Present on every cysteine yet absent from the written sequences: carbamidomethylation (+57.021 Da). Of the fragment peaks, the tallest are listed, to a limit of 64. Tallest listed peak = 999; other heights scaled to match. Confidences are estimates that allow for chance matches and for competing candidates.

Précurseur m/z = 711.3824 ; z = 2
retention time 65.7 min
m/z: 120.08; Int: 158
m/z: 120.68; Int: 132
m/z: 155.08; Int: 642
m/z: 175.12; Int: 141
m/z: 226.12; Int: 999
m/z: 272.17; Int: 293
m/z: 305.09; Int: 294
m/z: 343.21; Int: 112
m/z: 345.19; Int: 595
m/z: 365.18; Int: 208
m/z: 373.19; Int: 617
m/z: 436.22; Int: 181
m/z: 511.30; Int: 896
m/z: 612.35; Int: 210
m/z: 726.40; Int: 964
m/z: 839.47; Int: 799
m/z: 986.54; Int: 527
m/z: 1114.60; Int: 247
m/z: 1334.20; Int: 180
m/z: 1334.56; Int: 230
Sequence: [Gln->pyro-Glu]-QVPGAFLNTPAAPR
Confidence: 0.99
Mods: cyclisation to pyroglutamate on the N-terminus | Chemical formula: C65H100N18O18 | Precursor mass error: +2.8 ppm | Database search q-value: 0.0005 | Organism: Sordaria macrospora
Annotation: imm(F) at 120.08, int PG at 155.08, y1 at 175.12, int PGA at 226.12, y2 at 272.17, y3 at 343.21, b4 at 365.18, int PGAF at 373.19, b5 at 436.22, y5 at 511.30, y6 at 612.35, y7 at 726.40, y8 at 839.47, y9 at 986.54, y11 at 1114.60

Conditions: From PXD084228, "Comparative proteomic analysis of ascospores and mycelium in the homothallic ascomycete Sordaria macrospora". In terms of species, the sample is from Sordaria macrospora. Conditions of this sample: genotype: wild type; medium: SWG medium. Protease used: trypsin. Instrument: Q Exactive HF, HCD.